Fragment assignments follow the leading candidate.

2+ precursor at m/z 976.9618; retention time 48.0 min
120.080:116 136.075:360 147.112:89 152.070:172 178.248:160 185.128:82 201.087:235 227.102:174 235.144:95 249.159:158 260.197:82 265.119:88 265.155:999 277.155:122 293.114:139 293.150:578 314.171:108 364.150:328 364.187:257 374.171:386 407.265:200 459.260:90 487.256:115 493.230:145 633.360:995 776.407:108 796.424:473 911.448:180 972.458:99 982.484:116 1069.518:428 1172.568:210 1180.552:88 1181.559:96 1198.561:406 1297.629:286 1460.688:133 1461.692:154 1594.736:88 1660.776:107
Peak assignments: no assignments
Suggested sequence: unknown
Neutral mass: 1951.909 Da

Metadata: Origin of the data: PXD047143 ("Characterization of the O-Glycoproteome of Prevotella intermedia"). The sample was sourced from Prevotella intermedia ATCC 25611 = DSM 20706. Recorded for this sample: strain: ATCC 25611. Proteolysis was carried out with trypsin. Spectrometer: Orbitrap Fusion Lumos.